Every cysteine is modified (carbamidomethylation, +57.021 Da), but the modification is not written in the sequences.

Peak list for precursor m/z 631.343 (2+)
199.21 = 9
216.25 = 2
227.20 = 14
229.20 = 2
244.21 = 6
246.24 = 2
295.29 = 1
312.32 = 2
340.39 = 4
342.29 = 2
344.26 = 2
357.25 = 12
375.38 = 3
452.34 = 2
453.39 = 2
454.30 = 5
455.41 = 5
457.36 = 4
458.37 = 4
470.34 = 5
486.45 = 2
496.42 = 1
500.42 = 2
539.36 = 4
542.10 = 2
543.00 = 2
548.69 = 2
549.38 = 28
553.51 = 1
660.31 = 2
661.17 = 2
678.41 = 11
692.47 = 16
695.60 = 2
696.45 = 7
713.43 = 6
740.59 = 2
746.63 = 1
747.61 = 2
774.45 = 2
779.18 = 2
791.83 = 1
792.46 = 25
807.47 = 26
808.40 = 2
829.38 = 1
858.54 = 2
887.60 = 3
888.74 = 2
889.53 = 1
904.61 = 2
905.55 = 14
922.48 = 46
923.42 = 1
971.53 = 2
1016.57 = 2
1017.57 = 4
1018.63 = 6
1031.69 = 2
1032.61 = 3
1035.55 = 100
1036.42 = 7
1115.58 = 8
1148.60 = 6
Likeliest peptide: ILLDDGLM[Oxidation]EVK
Confidence in the match: very likely, 90%
Alternative assignments: n/a
PTMs: oxidation on M8; Monoisotopic mass: 1260.6635 Da; Backbone bonds with an ion: 9 of 10; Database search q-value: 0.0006; Observed mass: 1260.671 Da; Order not shown by the fragments: G6-L7
Fragment matches: 199.21 -> a2, 227.20 -> b2, 246.24 -> y2, 340.39 -> b3, 357.25 -> y3-H2O, 375.38 -> y3, 692.47 -> y6, 740.59 -> b7, 807.47 -> y7, 808.40 -> y7 iso1, 887.60 -> b8, 888.74 -> b8 iso1, 904.61 -> y8-H2O, 905.55 -> y8-NH3, 922.48 -> y8, 923.42 -> y8 iso1, 1016.57 -> b9, 1017.57 -> y9-H2O, 1018.63 -> y9-NH3, 1035.55 -> y9, 1036.42 -> y9 iso1, 1115.58 -> b10, 1148.60 -> y10

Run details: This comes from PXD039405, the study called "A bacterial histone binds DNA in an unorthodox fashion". Sample details: organism: Bdellovibrio bacteriovorus; material: cells; extract: sucrose gradient top fraction (soluble cytosolic proteins); method: LTQ Orbitrap Velos, CID, 120 min stepped gradient. The proteins underwent trypsin digestion. Frag. method: CID. Low-resolution MS/MS; allow 0.5 m/z on fragment masses.